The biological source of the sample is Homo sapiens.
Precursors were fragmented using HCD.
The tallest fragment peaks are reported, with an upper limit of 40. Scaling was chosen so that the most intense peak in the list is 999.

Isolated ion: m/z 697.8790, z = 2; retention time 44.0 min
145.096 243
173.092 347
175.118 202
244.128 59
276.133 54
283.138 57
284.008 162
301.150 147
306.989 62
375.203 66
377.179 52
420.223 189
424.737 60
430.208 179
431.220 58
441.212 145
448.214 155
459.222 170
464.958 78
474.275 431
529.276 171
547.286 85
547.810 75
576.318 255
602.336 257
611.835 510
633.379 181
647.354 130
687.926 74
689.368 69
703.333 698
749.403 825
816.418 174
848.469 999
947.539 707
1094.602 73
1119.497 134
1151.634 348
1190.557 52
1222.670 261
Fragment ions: 175.118 y1 +R, 474.275 y4 +GNK, 602.336 y5 +Q, 749.403 y6 +F, 375.203 y6^2, 848.469 y7 +V, 424.737 y7^2, 947.539 y8 +V, 1094.602 y9 +F, 547.810 y9^2, 1151.634 y10 +G, 576.318 y10^2, 1222.670 y11 +A, 611.835 y11^2, 647.354 y12^2 +A, 173.092 b2 +TA, 244.128 b3 +A, 301.150 b4 +G, 448.214 b5 +F, 547.286 b6 +V, 283.138 b4-18, 430.208 b5-18, 529.276 b6-18, 145.096 a2, 420.223 a5, 689.368 prec-17^2, 276.133 internal-FQ
Assignment: TAAGFVVFQGNKR
Estimated confidence: 0.99
Mods: none
Precursor error: -2.3 ppm
Share of listed intensity explained: 77%
Backbone bonds with an ion: 10 of 12
Source protein: FERM domain-containing protein 3 (FRMD3, A2A2Y4)
Location: 240-252
Measured neutral mass: 1393.743 Da
Order not shown by the fragments: G10-K12